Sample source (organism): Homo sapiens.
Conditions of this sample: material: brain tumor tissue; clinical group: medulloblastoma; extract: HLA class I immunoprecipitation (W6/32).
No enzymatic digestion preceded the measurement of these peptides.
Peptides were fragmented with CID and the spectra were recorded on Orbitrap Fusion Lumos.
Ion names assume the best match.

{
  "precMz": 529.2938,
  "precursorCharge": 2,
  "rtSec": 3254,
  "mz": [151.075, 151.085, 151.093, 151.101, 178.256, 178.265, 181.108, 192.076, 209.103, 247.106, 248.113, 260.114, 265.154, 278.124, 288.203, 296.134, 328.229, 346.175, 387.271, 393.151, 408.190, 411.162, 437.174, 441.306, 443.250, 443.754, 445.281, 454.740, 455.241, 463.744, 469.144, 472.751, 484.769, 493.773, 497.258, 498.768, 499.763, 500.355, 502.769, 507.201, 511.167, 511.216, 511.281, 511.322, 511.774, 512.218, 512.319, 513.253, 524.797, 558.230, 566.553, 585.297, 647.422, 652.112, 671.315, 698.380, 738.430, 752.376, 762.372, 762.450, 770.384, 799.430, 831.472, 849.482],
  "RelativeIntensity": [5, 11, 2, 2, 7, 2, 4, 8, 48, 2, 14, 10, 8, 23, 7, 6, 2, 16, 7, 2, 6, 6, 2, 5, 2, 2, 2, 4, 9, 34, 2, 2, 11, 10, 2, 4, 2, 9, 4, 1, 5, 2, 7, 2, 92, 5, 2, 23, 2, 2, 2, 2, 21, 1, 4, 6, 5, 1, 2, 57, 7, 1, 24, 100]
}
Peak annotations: 288.203 -> y2 +RL; 387.271 -> y3 +V; 500.355 -> y4 +I; 647.422 -> y5 +F; 762.450 -> y6 +D; 849.482 -> y7 +S; 493.773 -> y8^2 +H; 209.103 -> b2 +AH; 296.134 -> b3 +S; 411.162 -> b4 +D; 558.230 -> b5 +F; 671.315 -> b6 +I; 770.384 -> b7 +V; 463.744 -> b8^2 +R; 831.472 -> y7-H2O; 484.769 -> y8-H2O^2; 278.124 -> b3-H2O; 393.151 -> b4-H2O; 752.376 -> b7-H2O; 454.740 -> b8-H2O^2; 181.108 -> a2
First choice: AHSDFIVRL [near certain]
Elemental formula: C48H76N14O13
Calculated mass: 1056.5716 Da
Precursor error: +1.3 ppm
Explained intensity: 57%
Bond coverage: 8 of 8
Organism: Homo sapiens
Precursor neutral mass: 1056.573 Da